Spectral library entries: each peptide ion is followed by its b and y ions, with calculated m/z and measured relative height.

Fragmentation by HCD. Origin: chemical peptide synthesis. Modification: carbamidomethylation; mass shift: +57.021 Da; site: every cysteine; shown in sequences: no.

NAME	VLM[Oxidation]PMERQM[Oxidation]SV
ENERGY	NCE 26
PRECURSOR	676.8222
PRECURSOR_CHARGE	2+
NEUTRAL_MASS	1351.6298
|MZ|rel. int.|ion|
|---|---|---|
|205.118|17|y2|
|213.160|131|b2|
|352.154|15|y3|
|360.195|232|b3|
|480.212|8|y4|
|497.228|93|y8^2+|
|570.746|309|y9^2+|
|574.767|25|b9^2+|
|618.283|17|b10^2+|
|627.288|35|y10^2+|
|636.313|43|y5|
|717.331|9|b6|
|765.356|34|y6|
|873.432|12|b7|
|896.396|30|y7|
|993.449|999|y8|
|1001.491|13|b8|
|1140.485|116|y9|
|1148.526|10|b9|

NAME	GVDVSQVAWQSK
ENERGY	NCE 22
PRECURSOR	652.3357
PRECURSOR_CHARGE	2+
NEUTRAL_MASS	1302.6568
|MZ|rel. int.|ion|
|---|---|---|
|147.113|65|y1|
|157.097|171|b2|
|234.145|246|y2|
|272.124|526|b3|
|362.203|281|y3|
|371.193|330|b4|
|423.727|8|y7^2+|
|458.225|151|b5|
|467.243|46|y8^2+|
|516.777|39|y9^2+|
|548.283|465|y4|
|574.291|105|y10^2+|
|586.283|109|b6|
|619.320|629|y5|
|685.352|216|b7|
|718.388|380|y6|
|756.389|218|b8|
|846.447|266|y7|
|933.479|999|y8|
|942.468|120|b9|
|1032.547|152|y9|
|1070.526|84|b10|
|1147.574|254|y10|
|1157.559|37|b11|

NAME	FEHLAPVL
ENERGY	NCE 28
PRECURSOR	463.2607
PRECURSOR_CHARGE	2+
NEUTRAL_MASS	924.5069
|MZ|rel. int.|ion|
|---|---|---|
|132.102|869|y1|
|231.170|67|y2|
|277.118|5|b2|
|299.653|58|b5^2+|
|328.223|100|y3|
|348.179|873|b6^2+|
|397.713|31|b7^2+|
|399.260|11|y4|
|414.177|271|b3|
|527.261|304|b4|
|598.298|999|b5|
|649.403|4|y6|
|695.351|250|b6|
|794.420|322|b7|

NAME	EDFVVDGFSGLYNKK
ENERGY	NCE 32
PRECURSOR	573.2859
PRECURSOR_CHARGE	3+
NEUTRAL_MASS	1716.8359
|MZ|rel. int.|ion|
|---|---|---|
|147.113|448|y1|
|245.077|385|b2|
|275.208|157|y2|
|389.251|173|y3|
|392.145|102|b3|
|405.229|131|y7^2+|
|478.764|105|y8^2+|
|507.274|626|y9^2+|
|552.314|256|y4|
|564.788|844|y10^2+|
|614.322|999|y11^2+|
|663.856|346|y12^2+|
|722.420|405|y6|
|737.390|107|y13^2+|
|809.452|684|y7|
|956.520|98|y8|
|1013.541|210|y9|
|1128.568|377|y10|
|1227.637|116|y11|

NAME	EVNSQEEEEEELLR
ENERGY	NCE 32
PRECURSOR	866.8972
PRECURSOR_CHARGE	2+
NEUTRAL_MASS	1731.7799
|MZ|rel. int.|ion|
|---|---|---|
|175.119|268|y1|
|229.118|194|b2|
|288.203|194|y2|
|343.161|118|b3|
|401.287|241|y3|
|430.193|59|b4|
|530.330|228|y4|
|558.252|24|b5|
|659.372|285|y5|
|687.294|44|b6|
|788.415|377|y6|
|917.457|515|y7|
|1046.500|718|y8|
|1175.543|999|y9|
|1303.601|283|y10|
|1390.633|382|y11|
|1504.676|204|y12|

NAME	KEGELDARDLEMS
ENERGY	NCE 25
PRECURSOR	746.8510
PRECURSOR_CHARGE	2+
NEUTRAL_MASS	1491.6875
|MZ|rel. int.|ion|
|---|---|---|
|106.050|17|y1|
|237.090|167|y2|
|258.145|96|b2|
|315.166|29|b3|
|366.133|21|y3|
|444.209|78|b4|
|450.233|10|b8^2+|
|479.217|35|y4|
|507.746|87|b9^2+|
|557.293|69|b5|
|564.288|98|b10^2+|
|618.282|145|y11^2+|
|628.810|767|b11^2+|
|672.320|300|b6|
|682.804|62|y12^2+|
|694.330|999|b12^2+|
|743.357|28|b7|
|750.345|45|y6|
|821.382|426|y7|
|899.458|24|b8|
|936.409|170|y8|
|1014.485|71|b9|
|1049.493|143|y9|
|1127.569|38|b10|
|1178.536|26|y10|
|1235.557|824|y11|
|1256.612|77|b11|
|1364.600|222|y12|

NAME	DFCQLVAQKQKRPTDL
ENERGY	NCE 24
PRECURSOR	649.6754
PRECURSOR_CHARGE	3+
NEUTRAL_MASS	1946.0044
|MZ|rel. int.|ion|
|---|---|---|
|132.102|124|y1|
|263.103|183|b2|
|423.133|150|b3|
|493.293|56|y8^2+|
|551.192|46|b4|
|592.841|340|y10^2+|
|601.330|73|y5|
|642.375|421|y11^2+|
|664.276|80|b5|
|698.917|432|y12^2+|
|762.946|555|y13^2+|
|842.962|999|y14^2+|
|908.462|61|b15^2+|

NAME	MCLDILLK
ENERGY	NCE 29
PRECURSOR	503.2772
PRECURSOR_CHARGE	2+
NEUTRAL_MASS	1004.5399
|MZ|rel. int.|ion|
|---|---|---|
|147.113|198|y1|
|260.197|217|y2|
|292.078|477|b2|
|373.281|158|y3|
|405.162|47|b3|
|437.757|185|y7^2+|
|486.365|181|y4|
|520.189|75|b4|
|601.392|330|y5|
|633.273|66|b5|
|714.476|999|y6|
|746.358|48|b6|
|874.507|970|y7|

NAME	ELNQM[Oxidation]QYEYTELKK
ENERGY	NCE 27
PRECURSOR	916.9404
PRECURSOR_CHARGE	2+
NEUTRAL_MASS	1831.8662
|MZ|rel. int.|ion|
|---|---|---|
|147.113|166|y1|
|243.134|108|b2|
|275.208|301|y2|
|357.177|83|b3|
|388.292|250|y3|
|485.235|88|b4|
|517.334|174|y4|
|618.382|287|y5|
|632.271|105|b5|
|674.826|86|y10^2+|
|738.856|221|y11^2+|
|760.329|64|b6|
|781.445|363|y6|
|795.877|999|y12^2+|
|852.419|194|y13^2+|
|910.488|407|y7|
|923.393|65|b7|
|1052.435|73|b8|
|1073.551|501|y8|
|1201.610|421|y9|
|1215.499|36|b9|
|1316.546|34|b10|
|1348.645|369|y10|
|1445.589|35|b11|
|1476.704|123|y11|
|1558.673|30|b12|
|1590.747|78|y12|